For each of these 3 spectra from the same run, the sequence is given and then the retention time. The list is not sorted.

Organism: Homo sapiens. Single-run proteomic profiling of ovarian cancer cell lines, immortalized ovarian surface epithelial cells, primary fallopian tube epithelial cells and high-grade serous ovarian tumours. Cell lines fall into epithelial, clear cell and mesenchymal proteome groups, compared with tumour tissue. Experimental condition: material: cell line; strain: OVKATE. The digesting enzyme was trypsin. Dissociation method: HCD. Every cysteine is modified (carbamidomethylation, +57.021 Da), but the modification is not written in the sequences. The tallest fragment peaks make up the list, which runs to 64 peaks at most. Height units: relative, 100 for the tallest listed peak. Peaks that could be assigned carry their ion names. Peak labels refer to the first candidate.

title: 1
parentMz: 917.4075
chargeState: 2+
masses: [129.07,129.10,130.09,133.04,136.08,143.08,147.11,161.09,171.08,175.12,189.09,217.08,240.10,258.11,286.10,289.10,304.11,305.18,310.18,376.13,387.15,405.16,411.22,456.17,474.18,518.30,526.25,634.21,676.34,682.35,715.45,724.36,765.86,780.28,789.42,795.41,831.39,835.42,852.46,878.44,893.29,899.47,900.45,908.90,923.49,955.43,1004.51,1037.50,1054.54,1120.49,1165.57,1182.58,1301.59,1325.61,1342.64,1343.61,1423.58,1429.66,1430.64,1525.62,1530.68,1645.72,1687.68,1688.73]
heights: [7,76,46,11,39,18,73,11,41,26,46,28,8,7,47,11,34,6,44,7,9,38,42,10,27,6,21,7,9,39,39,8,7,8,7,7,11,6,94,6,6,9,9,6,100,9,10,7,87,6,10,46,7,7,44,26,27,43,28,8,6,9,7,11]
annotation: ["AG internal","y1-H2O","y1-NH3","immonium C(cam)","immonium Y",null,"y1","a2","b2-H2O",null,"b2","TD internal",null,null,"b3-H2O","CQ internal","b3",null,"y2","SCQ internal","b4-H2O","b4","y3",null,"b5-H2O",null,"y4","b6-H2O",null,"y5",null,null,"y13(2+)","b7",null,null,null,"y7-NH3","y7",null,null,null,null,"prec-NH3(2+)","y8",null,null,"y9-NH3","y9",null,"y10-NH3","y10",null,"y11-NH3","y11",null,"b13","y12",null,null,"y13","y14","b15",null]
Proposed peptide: STDTSCQMAGLRDTYK
Conf.: firm
RT (min): 60.9

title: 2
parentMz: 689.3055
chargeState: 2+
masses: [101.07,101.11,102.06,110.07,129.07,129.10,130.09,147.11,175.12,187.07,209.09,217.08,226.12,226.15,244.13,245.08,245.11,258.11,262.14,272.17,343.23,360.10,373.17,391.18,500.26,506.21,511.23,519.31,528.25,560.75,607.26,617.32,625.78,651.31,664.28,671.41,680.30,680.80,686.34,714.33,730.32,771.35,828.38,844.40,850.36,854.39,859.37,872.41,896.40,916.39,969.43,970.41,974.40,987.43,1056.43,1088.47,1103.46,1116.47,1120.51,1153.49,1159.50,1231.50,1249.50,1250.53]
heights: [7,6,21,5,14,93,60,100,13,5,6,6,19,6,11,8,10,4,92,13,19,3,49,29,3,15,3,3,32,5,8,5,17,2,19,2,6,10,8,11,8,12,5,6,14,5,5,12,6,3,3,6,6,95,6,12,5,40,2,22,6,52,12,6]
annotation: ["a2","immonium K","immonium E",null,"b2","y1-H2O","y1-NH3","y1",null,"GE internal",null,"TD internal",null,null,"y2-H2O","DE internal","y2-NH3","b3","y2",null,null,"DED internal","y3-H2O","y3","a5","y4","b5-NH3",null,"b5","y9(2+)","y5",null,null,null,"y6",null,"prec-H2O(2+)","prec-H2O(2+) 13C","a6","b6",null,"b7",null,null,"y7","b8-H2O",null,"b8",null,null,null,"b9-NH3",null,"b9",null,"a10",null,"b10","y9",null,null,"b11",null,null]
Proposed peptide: AGENRWGTDEDK
Conf.: firm
RT (min): 21.1

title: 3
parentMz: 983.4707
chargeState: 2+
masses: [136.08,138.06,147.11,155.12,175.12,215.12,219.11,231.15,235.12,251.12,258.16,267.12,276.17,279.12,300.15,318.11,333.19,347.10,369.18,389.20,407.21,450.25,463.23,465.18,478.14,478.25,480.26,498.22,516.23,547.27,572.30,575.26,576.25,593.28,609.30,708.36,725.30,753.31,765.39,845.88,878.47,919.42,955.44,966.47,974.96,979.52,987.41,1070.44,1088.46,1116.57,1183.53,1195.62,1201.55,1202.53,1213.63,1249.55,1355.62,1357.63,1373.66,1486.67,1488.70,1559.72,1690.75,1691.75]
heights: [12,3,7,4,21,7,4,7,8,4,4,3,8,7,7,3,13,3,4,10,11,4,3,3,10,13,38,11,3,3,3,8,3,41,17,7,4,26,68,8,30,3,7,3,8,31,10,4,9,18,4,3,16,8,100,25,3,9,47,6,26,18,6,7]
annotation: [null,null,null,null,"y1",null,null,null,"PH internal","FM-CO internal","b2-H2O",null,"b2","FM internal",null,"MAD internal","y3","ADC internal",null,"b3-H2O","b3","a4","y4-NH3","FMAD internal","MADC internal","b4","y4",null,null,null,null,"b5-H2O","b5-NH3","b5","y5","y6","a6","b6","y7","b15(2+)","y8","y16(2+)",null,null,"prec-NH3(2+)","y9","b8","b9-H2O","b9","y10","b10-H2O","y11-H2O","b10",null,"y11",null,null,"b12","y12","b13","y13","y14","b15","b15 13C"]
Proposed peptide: KFMADCPHTIGVEFGTR
Conf.: firm
RT (min): 115.1